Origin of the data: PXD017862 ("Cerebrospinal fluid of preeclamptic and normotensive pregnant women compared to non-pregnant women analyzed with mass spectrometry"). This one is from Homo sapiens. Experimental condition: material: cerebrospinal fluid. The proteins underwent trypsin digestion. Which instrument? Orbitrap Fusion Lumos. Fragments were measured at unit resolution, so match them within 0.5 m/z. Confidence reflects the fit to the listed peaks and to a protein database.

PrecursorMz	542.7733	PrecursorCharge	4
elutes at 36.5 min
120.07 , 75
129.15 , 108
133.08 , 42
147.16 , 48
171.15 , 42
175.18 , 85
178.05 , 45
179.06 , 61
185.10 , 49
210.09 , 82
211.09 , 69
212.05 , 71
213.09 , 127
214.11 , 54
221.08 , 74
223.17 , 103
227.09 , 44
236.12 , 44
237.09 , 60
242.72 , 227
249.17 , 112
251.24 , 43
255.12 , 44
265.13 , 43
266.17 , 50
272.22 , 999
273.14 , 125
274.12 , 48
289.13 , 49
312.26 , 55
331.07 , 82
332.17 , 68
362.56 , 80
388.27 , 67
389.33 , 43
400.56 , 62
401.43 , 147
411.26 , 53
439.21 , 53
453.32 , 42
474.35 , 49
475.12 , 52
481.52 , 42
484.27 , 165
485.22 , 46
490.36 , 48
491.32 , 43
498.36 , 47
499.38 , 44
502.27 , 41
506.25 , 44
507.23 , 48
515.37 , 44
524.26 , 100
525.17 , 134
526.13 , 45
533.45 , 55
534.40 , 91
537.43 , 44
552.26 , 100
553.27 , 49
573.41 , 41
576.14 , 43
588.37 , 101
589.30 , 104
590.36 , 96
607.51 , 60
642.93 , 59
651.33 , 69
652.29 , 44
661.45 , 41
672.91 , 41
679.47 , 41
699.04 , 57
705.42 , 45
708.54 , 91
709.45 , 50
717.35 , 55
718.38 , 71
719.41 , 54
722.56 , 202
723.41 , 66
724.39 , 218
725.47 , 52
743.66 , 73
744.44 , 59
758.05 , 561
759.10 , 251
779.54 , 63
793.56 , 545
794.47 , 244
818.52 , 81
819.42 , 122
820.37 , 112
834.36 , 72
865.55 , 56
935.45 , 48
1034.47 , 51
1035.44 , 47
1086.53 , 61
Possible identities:
* VAMHLVC[+57.0215]PSRYEAAVPDPR - 99%
PTMs: carbamidomethylation on C7; Formula: C94H150N28O27S2; Theoretical neutral mass: 2167.0667 Da; Explained intensity: 36%; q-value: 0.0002; From protein: Beta-1,4-glucuronyltransferase 1 (B4GAT1, O43505); Taxon: Homo sapiens; Order not shown by the fragments: V1-A2, M3-H4, C7-E12, P16-D17
Ion assignments: 175.18 [y1]; 272.22 [y2]; 484.27 [y4]; 242.72 [y4^2]; 171.15 [b2]; 439.21 [b4]; 552.26 [b5]; 651.33 [b6]; 722.56 [b12^2]; 758.05 [b13^2]; 793.56 [b14^2]; 534.40 [b5-H2O]; 524.26 [a5]; 485.22 [y4 iso1]; 553.27 [b5 iso1]